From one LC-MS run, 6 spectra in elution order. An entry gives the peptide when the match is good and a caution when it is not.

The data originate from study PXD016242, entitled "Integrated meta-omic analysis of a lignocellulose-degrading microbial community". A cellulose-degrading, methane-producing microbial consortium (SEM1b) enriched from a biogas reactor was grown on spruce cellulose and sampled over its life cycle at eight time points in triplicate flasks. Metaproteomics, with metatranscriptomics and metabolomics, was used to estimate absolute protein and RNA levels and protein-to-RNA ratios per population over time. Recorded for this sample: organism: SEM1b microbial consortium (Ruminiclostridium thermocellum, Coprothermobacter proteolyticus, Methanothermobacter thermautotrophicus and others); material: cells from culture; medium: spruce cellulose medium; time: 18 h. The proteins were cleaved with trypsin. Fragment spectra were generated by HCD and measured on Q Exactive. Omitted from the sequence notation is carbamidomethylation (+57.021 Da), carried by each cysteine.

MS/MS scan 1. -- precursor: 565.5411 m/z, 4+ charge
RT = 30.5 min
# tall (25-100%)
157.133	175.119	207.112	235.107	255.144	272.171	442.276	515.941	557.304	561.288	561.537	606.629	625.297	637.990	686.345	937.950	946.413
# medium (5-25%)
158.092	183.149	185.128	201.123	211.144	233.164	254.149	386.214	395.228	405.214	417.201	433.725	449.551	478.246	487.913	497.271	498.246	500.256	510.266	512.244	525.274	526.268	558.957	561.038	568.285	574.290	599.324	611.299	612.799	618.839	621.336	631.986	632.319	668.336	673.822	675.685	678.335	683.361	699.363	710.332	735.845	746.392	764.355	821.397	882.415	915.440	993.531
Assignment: YALPLIQGESRPPIEDGLPR, carrying a calcium ion in place of two protons (+37.947 Da) at an undetermined site [highly likely]
Fragment annotation: 157.133 -> AL-CO internal, 158.092 -> y1-NH3, 175.119 -> y1, 183.149 -> LP-CO internal, 185.128 -> AL internal, 207.112 -> a2, 211.144 -> LP internal, 235.107 -> b2, 255.144 -> y2-NH3, 272.171 -> y2, 442.276 -> y4, 497.271 -> y9^2, 557.304 -> y5, 561.038 -> precursor-H2O^4, 561.288 -> precursor-NH3^4, 561.537 -> precursor-NH3^4 iso1, 618.839 -> y11^2, 625.297 -> b11-NH3^2, 637.990 -> y17^3, 668.336 -> y6-H2O, 673.822 -> b12-NH3^2, 675.685 -> y18^3, 686.345 -> y6, 699.363 -> y19^3, 937.950 -> b17^2, 993.531 -> y9

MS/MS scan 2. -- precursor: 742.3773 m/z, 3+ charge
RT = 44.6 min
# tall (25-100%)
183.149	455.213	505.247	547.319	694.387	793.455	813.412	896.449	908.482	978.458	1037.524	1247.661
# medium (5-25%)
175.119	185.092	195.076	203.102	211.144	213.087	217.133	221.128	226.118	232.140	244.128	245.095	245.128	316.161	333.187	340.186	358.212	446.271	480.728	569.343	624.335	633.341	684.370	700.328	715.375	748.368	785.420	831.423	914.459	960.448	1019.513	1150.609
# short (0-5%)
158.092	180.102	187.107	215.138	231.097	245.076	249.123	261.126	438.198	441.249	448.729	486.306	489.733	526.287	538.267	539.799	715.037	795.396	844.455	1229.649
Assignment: none found

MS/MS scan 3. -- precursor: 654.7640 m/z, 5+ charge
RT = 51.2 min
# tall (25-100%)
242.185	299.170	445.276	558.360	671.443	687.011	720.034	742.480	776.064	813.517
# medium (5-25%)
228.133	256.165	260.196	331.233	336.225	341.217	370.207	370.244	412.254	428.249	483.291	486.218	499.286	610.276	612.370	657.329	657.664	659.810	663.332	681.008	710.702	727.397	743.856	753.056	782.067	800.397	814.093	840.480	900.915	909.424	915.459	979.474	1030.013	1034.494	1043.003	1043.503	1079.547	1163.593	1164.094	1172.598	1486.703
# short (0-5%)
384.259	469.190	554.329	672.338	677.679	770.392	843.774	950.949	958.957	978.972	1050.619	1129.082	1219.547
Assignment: LKQELDIPVFHDDQ(+0.98)HGTAVVVLAAIINALK selected as M+1 [about even] or LKQELDIPVFHDDQHGTAVVVLAAIINALK selected as M+2 [less likely]
A deamidated peptide is hard to tell from a heavier isotope of the unmodified one.
Fragment annotation (top candidate): 228.133 -> IN internal, 242.185 -> b2, 256.165 -> LAA internal, 260.196 -> y2, 299.170 -> INA internal, 331.233 -> y3, 336.225 -> y6^2, 341.217 -> IIN internal, 370.244 -> b3, 412.254 -> AIIN internal, 428.249 -> y4-NH3, 445.276 -> y4, 486.218 -> QELD internal, 499.286 -> b4, 558.360 -> y5, 612.370 -> b5, 671.443 -> y6, 727.397 -> b6, 742.480 -> y7, 813.517 -> y8, 840.480 -> b7, 978.972 -> b17-H2O^2, 979.474 -> b17-NH3^2, 1163.593 -> b21-NH3^2, 1164.094 -> b21-NH3^2 iso1

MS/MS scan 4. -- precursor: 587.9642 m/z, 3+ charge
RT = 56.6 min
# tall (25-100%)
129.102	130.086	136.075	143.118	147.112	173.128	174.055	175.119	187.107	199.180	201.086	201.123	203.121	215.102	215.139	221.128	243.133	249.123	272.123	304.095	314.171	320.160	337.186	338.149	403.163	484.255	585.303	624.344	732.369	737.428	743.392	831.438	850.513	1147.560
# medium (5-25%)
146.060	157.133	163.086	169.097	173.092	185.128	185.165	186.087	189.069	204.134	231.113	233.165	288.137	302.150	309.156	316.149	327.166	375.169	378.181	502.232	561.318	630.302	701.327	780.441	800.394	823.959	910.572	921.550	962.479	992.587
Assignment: VDGMVIGGAMVFTFW(+3.99)K [highly likely]
Order taken from the database: V1-D2, G7-A9
Fragment annotation: 129.102 -> y1-H2O, 130.086 -> y1-NH3, 147.112 -> y1, 169.097 -> y2^2, 186.087 -> GGA internal, 187.107 -> a2, 215.102 -> b2, 272.123 -> b3, 288.137 -> GMV internal, 302.150 -> AMV internal, 304.095 -> DGM internal, 320.160 -> y2-NH3, 337.186 -> y2, 375.169 -> a4, 378.181 -> MVF internal, 403.163 -> b4, 484.255 -> y3, 502.232 -> b5, 585.303 -> y4, 732.369 -> y5, 800.394 -> b9, 831.438 -> y6, 962.479 -> y7, 1147.560 -> y10

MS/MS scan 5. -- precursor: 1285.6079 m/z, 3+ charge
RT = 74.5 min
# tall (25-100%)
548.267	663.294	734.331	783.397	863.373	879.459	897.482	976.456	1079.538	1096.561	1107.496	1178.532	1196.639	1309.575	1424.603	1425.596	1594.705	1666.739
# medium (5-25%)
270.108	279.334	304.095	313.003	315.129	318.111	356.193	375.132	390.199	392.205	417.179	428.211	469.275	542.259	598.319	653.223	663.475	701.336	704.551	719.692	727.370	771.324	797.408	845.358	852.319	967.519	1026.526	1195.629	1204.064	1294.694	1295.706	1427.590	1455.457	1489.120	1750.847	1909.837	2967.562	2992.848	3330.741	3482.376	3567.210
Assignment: AVANINEALAEVVIGMDAYDQAGIDMAMIEADGTENK selected as M+2 [highly likely]
Order taken from the database: A1-N4, N6-A8, L9-A10, I14-A22, G23-I24, G33-T34, E35-K37
Fragment annotation: 304.095 -> GMD internal, 315.129 -> NEA internal, 318.111 -> MDA internal, 356.193 -> b4, 375.132 -> GMDA internal, 390.199 -> y3, 417.179 -> IGMD internal, 428.211 -> INEA internal, 469.275 -> b5, 548.267 -> y5, 663.294 -> y6, 734.331 -> y7, 783.397 -> b8, 845.358 -> y8-H2O, 863.373 -> y8, 879.459 -> b9-NH3, 967.519 -> b10, 976.456 -> y9, 1079.538 -> b11-NH3, 1096.561 -> b11, 1107.496 -> y10, 1178.532 -> y11, 1195.629 -> b12, 1196.639 -> b12 iso1, 1294.694 -> b13, 1295.706 -> b13 iso1, 1309.575 -> y12, 1424.603 -> y13, 1425.596 -> y13 iso1, 1594.705 -> y15

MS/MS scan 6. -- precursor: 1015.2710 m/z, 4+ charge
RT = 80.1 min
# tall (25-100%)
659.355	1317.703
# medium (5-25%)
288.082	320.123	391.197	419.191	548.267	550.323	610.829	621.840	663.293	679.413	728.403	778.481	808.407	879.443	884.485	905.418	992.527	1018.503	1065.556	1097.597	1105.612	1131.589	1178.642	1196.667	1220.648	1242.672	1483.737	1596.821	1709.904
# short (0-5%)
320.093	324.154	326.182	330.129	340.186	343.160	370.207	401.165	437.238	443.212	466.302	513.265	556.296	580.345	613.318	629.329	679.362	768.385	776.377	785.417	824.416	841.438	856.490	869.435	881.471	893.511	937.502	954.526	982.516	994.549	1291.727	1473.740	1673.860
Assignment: AVDN(+0.98)VNNIIAEEIIGMDVFDQVGIDKLLIELDGTENK [about even]
Fragment annotation: 401.165 -> b4, 548.267 -> y5, 663.293 -> y6, 776.377 -> y7, 905.418 -> y8, 1018.503 -> y9, 1065.556 -> y19-NH3^2, 1131.589 -> y10